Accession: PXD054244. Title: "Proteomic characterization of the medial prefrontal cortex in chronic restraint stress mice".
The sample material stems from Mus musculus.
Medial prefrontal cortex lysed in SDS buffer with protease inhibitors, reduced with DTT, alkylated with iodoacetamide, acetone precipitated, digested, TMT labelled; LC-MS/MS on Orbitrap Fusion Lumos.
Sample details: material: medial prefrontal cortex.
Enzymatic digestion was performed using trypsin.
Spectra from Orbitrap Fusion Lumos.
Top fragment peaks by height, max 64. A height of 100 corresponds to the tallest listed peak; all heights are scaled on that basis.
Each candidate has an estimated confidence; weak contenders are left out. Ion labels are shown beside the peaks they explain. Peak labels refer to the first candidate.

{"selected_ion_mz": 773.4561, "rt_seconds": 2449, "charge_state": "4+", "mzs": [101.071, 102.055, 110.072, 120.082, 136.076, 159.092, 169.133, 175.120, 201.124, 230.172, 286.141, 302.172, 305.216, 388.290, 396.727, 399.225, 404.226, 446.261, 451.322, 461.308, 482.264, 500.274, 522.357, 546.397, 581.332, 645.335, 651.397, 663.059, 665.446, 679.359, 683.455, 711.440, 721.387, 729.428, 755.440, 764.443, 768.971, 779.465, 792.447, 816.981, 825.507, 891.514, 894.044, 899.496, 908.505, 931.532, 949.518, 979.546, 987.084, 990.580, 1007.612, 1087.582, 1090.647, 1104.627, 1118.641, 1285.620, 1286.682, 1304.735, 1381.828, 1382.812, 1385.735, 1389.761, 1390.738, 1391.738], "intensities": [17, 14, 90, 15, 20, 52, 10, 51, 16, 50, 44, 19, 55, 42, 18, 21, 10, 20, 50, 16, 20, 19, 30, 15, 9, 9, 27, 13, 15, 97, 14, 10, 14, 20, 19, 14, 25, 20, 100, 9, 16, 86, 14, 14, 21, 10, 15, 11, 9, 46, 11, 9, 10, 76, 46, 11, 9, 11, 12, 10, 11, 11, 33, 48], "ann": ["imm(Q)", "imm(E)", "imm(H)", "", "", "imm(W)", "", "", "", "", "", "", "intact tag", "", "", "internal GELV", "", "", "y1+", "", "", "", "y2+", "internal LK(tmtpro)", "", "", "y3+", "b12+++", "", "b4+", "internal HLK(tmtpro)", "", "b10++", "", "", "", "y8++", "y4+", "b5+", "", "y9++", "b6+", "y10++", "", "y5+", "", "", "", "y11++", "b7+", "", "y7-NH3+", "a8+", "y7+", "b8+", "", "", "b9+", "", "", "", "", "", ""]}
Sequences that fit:
1. (tmtpro)-STGELVVQWHLK(tmtpro)PVEQEAK(tmtpro) (confidence 0.99)
PTMs: a TMTpro tag on the N-terminus, a TMTpro tag on K12 and a TMTpro tag on K19
Chemical formula: C122[13C]21H231N29[15N]6O39
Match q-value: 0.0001
From protein: Large ribosomal subunit protein uL30m (Mrpl30, Q9D7N6)
Order not shown by the fragments: S1-E4, P13-V14